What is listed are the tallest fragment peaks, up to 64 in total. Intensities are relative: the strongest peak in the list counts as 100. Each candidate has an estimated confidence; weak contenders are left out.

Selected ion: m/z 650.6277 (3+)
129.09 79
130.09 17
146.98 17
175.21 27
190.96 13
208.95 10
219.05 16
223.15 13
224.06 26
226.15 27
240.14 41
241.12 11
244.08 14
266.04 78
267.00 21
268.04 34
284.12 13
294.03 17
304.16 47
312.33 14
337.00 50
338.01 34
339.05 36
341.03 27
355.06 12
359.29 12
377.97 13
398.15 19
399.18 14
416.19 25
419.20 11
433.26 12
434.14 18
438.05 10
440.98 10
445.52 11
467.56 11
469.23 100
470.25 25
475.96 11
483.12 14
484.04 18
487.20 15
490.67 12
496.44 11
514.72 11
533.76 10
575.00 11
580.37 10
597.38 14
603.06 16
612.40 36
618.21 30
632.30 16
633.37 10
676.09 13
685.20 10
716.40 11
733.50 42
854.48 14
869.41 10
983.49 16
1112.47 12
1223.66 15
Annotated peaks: y1+ 175.21, a3+ 359.29, y4-H3PO4+ 469.23, y3+ 470.25, y5-H3PO4+ 597.38, b5+ 612.40, parent-H3PO4+++ 618.21, y7-H3PO4+ 854.48, b7+ 869.41
Putative peptide: (ac)-SEKPQQEEQEKPQS(ph)R
Confidence: 0.99
Elemental formula: C76H125N24O34P
Calculated monoisotopic mass: 1948.8528 Da
Mass error: +4.4 ppm
Matched intensity: 20%
Bonds covered: 4 of 14

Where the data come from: The study covers Saccharomyces cerevisiae and Caenorhabditis elegans. The study builds a yeast system in which growth reports SARS-CoV-2 main protease (Mpro) activity and uses it to find nirmatrelvir-resistant Mpro mutants. The proteomics part compares whole-cell proteomes of yeast expressing active Mpro against yeast expressing the catalytically inactive C145A mutant, with three independent cultures each. The sample: strain: BY4741 pdr5 deletion; material: whole-cell lysate; medium: SC-Ura with 2% galactose; time: 6 h galactose induction. The peptides were measured on Orbitrap Fusion Lumos. MS2 resolution: low (0.5 m/z tolerance).